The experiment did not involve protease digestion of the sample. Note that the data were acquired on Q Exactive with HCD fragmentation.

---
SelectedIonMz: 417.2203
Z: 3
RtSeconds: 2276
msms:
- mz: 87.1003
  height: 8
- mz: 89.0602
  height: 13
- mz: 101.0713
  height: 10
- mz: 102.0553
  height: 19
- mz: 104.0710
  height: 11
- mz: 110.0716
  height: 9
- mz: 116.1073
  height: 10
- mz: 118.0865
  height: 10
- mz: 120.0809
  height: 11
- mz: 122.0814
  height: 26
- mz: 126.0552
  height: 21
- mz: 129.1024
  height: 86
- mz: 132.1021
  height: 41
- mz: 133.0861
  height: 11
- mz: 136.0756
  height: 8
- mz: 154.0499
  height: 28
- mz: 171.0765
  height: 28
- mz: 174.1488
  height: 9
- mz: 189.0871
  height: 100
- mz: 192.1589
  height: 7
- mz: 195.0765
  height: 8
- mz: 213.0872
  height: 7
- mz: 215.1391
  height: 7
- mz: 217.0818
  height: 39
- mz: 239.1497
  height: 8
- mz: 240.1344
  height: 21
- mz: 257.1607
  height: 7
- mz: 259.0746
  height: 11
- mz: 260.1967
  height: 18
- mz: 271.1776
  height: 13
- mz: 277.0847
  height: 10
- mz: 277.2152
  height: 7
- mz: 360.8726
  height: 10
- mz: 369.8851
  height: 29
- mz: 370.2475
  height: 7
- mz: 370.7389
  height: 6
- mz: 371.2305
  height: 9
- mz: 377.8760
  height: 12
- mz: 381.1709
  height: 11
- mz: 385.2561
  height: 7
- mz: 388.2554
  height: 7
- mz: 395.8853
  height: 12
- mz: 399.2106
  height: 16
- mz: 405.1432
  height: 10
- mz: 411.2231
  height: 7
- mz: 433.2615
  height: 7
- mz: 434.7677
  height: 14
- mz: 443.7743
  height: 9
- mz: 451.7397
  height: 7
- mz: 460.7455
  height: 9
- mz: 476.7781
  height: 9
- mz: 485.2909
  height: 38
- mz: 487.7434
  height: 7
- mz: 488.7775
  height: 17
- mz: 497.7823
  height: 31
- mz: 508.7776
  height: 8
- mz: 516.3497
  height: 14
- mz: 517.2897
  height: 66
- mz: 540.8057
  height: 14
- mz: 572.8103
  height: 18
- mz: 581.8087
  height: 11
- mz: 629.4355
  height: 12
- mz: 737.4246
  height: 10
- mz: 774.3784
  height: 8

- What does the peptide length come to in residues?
  It contains 10 residues.

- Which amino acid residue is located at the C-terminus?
  Leucine or isoleucine, symbol L/I.

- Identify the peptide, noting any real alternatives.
  SEM(ox)EQLKQKL
Estimated probability: 0.95
Other possibilities: none

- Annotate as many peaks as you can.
  Imm-Q (101.0713) | Imm-E (102.0553) | y1 (132.1021) | a2 (189.0871) | b2 (217.0818) | y2 (260.1967) | y3-H2O (370.2475) | y6-NH3 2+ (370.7389) | y3-NH3 (371.2305) | internal KQK (385.2561) | y3 (388.2554) | prec-CH4SO 3+ (395.8853) | internal M(ox)EQ (405.1432) | y7-H2O 2+ (434.7677) | y7 2+ (443.7743) | y8-CH4SO 2+ (485.2909) | y8-NH3 2+ (508.7776) | y4 (516.3497) | y8 2+ (517.2897) | y9-H2O 2+ (572.8103) | y9 2+ (581.8087) | y5 (629.4355)

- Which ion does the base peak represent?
  At m/z 189.0871 the ion is a2, which denotes the first 2 residues (SE), charge 1+, minus CO.